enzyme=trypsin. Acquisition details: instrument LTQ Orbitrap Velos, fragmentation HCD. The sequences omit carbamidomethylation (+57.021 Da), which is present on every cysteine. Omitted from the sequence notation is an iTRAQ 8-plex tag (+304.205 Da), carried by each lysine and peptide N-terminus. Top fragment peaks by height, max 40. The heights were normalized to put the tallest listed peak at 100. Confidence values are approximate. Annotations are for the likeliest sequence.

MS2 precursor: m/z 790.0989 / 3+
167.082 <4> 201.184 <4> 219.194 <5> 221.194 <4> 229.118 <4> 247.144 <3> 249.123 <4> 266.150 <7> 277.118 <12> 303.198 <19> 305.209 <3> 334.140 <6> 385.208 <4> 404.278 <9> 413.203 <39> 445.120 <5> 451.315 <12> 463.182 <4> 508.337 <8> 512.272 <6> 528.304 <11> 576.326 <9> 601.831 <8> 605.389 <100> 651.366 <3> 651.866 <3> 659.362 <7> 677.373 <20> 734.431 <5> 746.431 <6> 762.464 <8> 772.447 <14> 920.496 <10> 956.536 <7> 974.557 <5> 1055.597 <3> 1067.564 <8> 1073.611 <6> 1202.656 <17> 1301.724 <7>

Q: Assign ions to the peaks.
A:
- y1 +K, 451.315
- y2 +G, 508.337
- y3 +P, 605.389
- y3(2+), 303.198
- y4 +E, 734.431
- y6 +EG, 920.496
- y7 +F, 1067.564
- b1 +V, 404.278
- b3 +GD, 576.326
- b4 +T, 677.373
- b8, 1073.611
- b9 +E, 1202.656
- b10 +V, 1301.724
- b4-H2O, 659.362
- b5-H2O, 772.447
- b7-H2O, 956.536
- b8-H2O, 1055.597
- int. VE, 229.118
- int. VF, 247.144
- int. FE-CO, 249.123
- int. FE, 277.118
- int. FEG, 334.140
- int. PSVE, 413.203
- int. FEGE, 463.182
- int. PSVEV, 512.272
- tag ion, 305.209

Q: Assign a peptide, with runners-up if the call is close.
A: VGDTIPSVEVFEGEPGK
Probability correct: 0.99
Other contenders: none close

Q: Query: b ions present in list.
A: b1, b3, b4, b8, b9 and b10.

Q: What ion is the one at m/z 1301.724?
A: Ion: b10. m/z: 1301.724. Corresponds to the first 10 residues (VGDTIPSVEV), charge 1+.

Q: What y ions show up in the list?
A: y1, y2, y3, y4, y6 and y7.

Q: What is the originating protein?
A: Peroxiredoxin-5, mitochondrial (Prdx5, Q9R063, Rattus norvegicus), residues 57 to 73.